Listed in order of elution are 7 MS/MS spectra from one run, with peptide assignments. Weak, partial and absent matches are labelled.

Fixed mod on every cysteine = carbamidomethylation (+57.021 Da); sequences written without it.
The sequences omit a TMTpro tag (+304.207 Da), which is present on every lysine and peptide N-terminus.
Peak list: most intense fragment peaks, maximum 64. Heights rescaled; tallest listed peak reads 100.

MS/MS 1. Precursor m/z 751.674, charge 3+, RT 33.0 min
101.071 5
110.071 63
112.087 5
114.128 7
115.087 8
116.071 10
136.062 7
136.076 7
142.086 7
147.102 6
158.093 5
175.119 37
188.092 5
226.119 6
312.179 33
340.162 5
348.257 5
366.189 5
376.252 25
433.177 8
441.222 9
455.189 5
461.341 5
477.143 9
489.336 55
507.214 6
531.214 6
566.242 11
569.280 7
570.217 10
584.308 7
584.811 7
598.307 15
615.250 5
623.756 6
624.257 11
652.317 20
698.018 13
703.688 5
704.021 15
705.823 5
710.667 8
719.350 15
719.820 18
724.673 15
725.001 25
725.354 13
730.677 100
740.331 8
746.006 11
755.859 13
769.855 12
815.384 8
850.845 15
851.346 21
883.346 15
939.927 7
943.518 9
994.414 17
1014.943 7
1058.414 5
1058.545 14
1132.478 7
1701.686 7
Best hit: ALPQNDDHY[Phospho]VM[Oxidation]QEHR
Probability correct: 0.99
Next best: none close
Theoretical neutral mass: 2252.0006 Da
Backbone bonds with an ion: 10 of 14
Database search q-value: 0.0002
Identified fragments: {"175.12": "y1 +R", "312.18": "y2 +H", "441.22": "y3 +E", "569.28": "y4 +Q", "815.38": "y6 +VM[Oxidation]", "1058.41": "y7 +Y[Phospho]", "376.25": "b1 +A", "489.34": "b2 +L", "943.52": "b6", "1058.55": "b7 +D", "598.31": "b8++ +H", "719.82": "b9++ +Y[Phospho]", "158.09": "y1-NH3", "652.32": "y5-CH4SO", "994.41": "y7-CH4SO", "348.26": "a1", "461.34": "a2", "746.01": "p-NH3+++", "340.16": "int PQN", "455.19": "int PQND", "570.22": "int PQNDD", "101.07": "Imm-Q", "110.07": "Imm-H", "112.09": "Imm-R-NH3", "136.08": "Imm-Y"}

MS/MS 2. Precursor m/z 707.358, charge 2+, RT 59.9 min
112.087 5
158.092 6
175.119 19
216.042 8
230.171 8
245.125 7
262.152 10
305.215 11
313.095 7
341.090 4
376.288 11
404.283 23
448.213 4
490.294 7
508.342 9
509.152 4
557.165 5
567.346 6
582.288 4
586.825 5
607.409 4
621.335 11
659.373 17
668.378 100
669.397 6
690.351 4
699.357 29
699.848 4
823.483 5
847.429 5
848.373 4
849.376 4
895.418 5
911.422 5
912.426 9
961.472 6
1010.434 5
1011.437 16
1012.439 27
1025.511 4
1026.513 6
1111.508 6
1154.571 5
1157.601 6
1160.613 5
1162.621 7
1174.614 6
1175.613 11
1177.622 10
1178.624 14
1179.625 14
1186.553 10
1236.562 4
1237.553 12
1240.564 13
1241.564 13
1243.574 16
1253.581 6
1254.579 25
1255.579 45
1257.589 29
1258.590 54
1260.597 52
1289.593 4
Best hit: VYTY[Phospho]IQSR
Probability correct: 0.85
Next best: none close
Theoretical neutral mass: 1412.7026 Da
Backbone bonds with an ion: 5 of 7
Identified fragments: {"175.12": "y1 +R", "262.15": "y2 +S", "1010.43": "y7", "404.28": "b1 +V", "567.35": "b2 +Y", "911.42": "b4 +TY[Phospho]", "158.09": "y1-NH3", "245.13": "y2-NH3", "376.29": "a1", "112.09": "Imm-R-NH3", "216.04": "Imm-Y(ph)", "305.22": "whole tag"}

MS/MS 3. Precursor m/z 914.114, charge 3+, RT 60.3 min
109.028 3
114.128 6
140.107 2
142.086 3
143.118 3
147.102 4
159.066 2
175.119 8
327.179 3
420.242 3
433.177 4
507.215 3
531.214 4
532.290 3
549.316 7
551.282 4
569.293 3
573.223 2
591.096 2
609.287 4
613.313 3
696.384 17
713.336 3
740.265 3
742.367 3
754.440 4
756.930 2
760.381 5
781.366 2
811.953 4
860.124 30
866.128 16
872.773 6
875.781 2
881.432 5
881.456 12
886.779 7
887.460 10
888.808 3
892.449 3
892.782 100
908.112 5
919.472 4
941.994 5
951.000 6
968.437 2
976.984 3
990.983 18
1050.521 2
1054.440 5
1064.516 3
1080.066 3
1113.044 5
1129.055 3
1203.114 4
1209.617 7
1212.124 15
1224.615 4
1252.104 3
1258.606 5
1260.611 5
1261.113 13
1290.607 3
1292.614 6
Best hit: DEAGLREKDY[Phospho]DFPPPM[Oxidation]R
Probability correct: 0.90
Next best: none close
Theoretical neutral mass: 2739.3225 Da
Backbone bonds with an ion: 7 of 16
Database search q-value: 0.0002
Identified fragments: {"175.12": "y1 +R", "613.31": "y5", "760.38": "y6 +F", "420.24": "b1 +D", "754.44": "b8++", "811.95": "b9++ +D", "990.98": "b11++ +Y[Phospho]D", "1064.52": "b12++ +F", "1113.04": "b13++ +P", "549.32": "y5-CH4SO", "696.38": "y6-CH4SO", "1054.44": "y8-CH4SO", "881.46": "p-H3PO4+++", "892.78": "p-CH4SO+++", "908.11": "p-H2O+++"}

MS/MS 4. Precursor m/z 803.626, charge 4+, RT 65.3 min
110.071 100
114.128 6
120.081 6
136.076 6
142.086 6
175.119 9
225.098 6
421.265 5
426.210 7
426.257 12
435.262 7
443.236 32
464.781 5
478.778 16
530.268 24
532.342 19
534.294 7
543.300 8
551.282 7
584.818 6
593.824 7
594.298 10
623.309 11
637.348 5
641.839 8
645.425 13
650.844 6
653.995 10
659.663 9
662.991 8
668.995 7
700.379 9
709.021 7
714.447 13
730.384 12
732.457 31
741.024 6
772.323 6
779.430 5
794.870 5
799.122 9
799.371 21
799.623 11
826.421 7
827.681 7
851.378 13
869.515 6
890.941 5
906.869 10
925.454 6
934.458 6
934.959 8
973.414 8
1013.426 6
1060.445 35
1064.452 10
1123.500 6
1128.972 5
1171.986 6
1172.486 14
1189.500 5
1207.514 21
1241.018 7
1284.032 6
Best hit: LNLSHSETNVHDESHFSY[Phospho]SLSPGNR
Probability correct: 0.99
Next best: none close
Theoretical neutral mass: 3210.4692 Da
Backbone bonds with an ion: 19 of 24
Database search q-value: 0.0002
Identified fragments: {"175.12": "y1 +R", "443.24": "y4 +PGN", "530.27": "y5 +S", "730.38": "y7 +SL", "973.41": "y8 +Y[Phospho]", "1060.45": "y9 +S", "1207.51": "y10 +F", "906.87": "y15++", "1013.43": "y17++ +NV", "1171.99": "y20++ +SET", "1284.03": "y22++ +SH", "532.34": "b2 +LN", "645.43": "b3 +L", "732.46": "b4 +S", "869.52": "b5 +H", "435.26": "b5++", "478.78": "b6++ +S", "543.30": "b7++ +E", "593.82": "b8++ +T", "650.84": "b9++ +N", "700.38": "b10++ +V", "826.42": "b12++ +HD", "551.28": "b12+++", "890.94": "b13++ +E", "594.30": "b13+++", "934.46": "b14++ +S", "623.31": "b14+++", "669.00": "b15+++ +H", "426.21": "y4-NH3", "1189.50": "y10-H2O", "714.45": "b4-H2O", "426.26": "b5-H2O++", "534.29": "b7-H2O++", "584.82": "b8-H2O++", "641.84": "b9-H2O++", "925.45": "b14-H2O++", "799.12": "p-H2O++++", "799.37": "p-NH3++++", "225.10": "int SH", "110.07": "Imm-H", "120.08": "Imm-F", "136.08": "Imm-Y", "799.62": "p-NH3++++ 13C", "934.96": "b14++ 13C", "1172.49": "y20++ 13C"}

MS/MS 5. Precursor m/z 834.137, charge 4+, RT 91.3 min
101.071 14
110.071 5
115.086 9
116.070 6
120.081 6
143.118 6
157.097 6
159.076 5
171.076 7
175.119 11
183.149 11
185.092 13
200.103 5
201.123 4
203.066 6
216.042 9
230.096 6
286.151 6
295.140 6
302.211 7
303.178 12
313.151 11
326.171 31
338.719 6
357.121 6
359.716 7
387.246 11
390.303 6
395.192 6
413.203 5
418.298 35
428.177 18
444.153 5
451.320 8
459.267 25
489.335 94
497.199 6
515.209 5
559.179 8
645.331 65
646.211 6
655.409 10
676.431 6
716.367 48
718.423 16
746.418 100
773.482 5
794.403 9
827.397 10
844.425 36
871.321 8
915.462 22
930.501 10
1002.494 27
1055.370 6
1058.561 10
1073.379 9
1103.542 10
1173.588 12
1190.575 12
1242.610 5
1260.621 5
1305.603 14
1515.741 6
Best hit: IAPCPSQDSLY[Phospho]SDPLDSTSAQAGEGVQR
Probability correct: 0.70
Next best: IAPCPSQDSLYS[Phospho]DPLDSTSAQAGEGVQR (confidence 0.20)
Identified fragments for the first candidate: {"175.12": "y1 +R", "303.18": "y2 +Q", "459.27": "y4 +GV", "645.33": "y6 +GE", "716.37": "y7 +A", "844.43": "y8 +Q", "915.46": "y9 +A", "1002.49": "y10 +S", "1103.54": "y11 +T", "1190.58": "y12 +S", "1305.60": "y13 +D", "1515.74": "y15 +PL", "418.30": "b1 +I", "489.34": "b2 +A", "746.42": "b4 +PC", "930.50": "b6 +PS", "1058.56": "b7 +Q", "1173.59": "b8 +D", "1260.62": "b9 +S", "286.15": "y2-NH3", "827.40": "y8-NH3", "1242.61": "b9-H2O", "390.30": "a1", "718.42": "a4", "157.10": "int GV", "159.08": "int SA", "185.09": "int PS", "200.10": "int AQ", "201.12": "int SL", "203.07": "int DS", "295.14": "int PSQ-H2O", "313.15": "int PSQ", "326.17": "int DPL", "357.12": "int LY[Phospho]", "413.20": "int SDPL", "428.18": "int PSQD", "444.15": "int SLY[Phospho]", "515.21": "int PSQDS", "559.18": "int DSLY[Phospho]", "101.07": "Imm-Q", "216.04": "Imm-Y(ph)"}

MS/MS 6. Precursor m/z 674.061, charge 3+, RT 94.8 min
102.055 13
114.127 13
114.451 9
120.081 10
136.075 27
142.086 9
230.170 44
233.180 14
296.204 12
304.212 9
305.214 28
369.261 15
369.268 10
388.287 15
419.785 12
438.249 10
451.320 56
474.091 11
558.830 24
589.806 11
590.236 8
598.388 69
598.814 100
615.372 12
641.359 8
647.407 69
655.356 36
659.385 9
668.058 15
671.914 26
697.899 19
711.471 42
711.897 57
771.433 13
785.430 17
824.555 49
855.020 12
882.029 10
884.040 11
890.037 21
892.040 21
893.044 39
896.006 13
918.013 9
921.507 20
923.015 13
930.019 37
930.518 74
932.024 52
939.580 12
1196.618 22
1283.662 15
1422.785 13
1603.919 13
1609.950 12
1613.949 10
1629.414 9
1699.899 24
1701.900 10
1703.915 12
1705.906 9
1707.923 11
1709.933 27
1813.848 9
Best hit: KTY[Phospho]DLLFK
Probability correct: 0.99
Next best: none close
Theoretical neutral mass: 2019.1628 Da
Backbone bonds with an ion: 7 of 7
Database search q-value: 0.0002
Identified fragments: {"451.32": "y1 +K", "598.39": "y2 +F", "711.47": "y3 +L", "824.56": "y4 +L", "939.58": "y5 +D", "1283.66": "y7 +TY[Phospho]", "369.26": "b1++ +K", "419.79": "b2++ +T", "1196.62": "b4 +Y[Phospho]D", "598.81": "b4++", "655.36": "b5++ +L", "1422.79": "b6 +L", "711.90": "b6++", "785.43": "b7++ +F", "589.81": "b4-H2O++", "668.06": "p-H2O+++", "120.08": "Imm-F", "136.08": "Imm-Y", "305.21": "whole tag"}

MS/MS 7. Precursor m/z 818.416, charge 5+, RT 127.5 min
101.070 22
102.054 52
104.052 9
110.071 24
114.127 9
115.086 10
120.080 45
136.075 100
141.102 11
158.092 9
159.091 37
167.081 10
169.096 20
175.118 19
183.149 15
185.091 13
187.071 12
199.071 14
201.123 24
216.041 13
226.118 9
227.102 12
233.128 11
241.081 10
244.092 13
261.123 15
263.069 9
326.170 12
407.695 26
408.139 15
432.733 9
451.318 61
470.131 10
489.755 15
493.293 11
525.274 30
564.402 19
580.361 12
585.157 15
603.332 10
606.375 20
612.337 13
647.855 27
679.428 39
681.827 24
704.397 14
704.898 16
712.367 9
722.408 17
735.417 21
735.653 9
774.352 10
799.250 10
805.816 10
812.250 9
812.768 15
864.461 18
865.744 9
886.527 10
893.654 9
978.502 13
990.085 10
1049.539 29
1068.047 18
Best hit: STLEENAYEDIVGDLPKENPY[Phospho]EDVDLK
Probability correct: 0.90
Next best: none close
Theoretical neutral mass: 4087.0384 Da
Backbone bonds with an ion: 11 of 26
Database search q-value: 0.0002
Identified fragments: {"451.32": "y1 +K", "564.40": "y2 +L", "679.43": "y3 +D", "681.83": "y8++", "1068.05": "y12++", "712.37": "y12+++", "493.29": "b2 +ST", "606.38": "b3 +L", "735.42": "b4 +E", "864.46": "b5 +E", "978.50": "b6 +N", "1049.54": "b7 +A", "326.17": "int DLP", "408.14": "int YED", "470.13": "int PY[Phospho]E", "585.16": "int PY[Phospho]ED", "799.25": "int PY[Phospho]EDVD", "102.05": "Imm-E", "136.08": "Imm-Y", "216.04": "Imm-Y(ph)"}

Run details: Sample source (organism): Homo sapiens. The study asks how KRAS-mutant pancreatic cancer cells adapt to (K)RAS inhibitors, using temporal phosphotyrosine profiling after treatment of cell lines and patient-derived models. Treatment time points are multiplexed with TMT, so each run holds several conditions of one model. Sample details: material: pancreatic cancer cells. Protein cleavage by trypsin. Fragmentation: HCD; instrument: Orbitrap Exploris 480.